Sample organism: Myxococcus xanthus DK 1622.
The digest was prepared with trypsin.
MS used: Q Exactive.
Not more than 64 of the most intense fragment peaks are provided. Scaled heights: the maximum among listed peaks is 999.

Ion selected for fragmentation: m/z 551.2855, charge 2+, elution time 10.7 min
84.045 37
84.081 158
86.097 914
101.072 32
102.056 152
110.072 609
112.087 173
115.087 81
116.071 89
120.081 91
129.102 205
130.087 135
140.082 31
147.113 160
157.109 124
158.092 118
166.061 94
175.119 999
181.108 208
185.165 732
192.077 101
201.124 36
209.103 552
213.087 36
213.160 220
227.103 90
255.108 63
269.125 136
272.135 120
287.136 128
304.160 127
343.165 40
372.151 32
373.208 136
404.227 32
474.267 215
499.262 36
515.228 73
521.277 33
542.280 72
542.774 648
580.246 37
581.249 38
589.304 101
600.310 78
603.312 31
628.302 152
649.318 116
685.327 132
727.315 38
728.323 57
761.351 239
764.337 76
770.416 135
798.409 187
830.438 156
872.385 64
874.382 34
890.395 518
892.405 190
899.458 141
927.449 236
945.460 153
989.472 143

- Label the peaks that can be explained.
  175.119 [y1 +R], 304.160 [y2 +E], 474.267 [y4 +GI], 603.312 [y5 +E], 830.438 [y7 +VQ], 945.460 [y8 +D], 272.135 [b2 +RD], 499.262 [b4 +VQ], 628.302 [b5 +E], 685.327 [b6 +G], 343.165 [b6++], 798.409 [b7 +I], 927.449 [b8 +E], 157.109 [y1-H2O], 158.092 [y1-NH3], 287.136 [y2-NH3], 255.108 [b2-NH3], 600.310 [a5], 770.416 [a7], 899.458 [a8], 542.280 [precursor-H2O++], 542.774 [precursor-NH3++], 84.045 [imm(E-H2O)], 86.097 [imm(L/I)], 101.072 [imm(Q)], 102.056 [imm(E)], 112.087 [imm(R-NH3)]

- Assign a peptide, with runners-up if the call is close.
  RDVQEGIER
Posterior probability: 99%
Probable second peptide in the scan: HANQEFPEK (2+), giving 147.113 [y1], 209.103 [b2], 373.208 [y3], 580.246 [b5], 649.318 [y5], 727.315 [b6]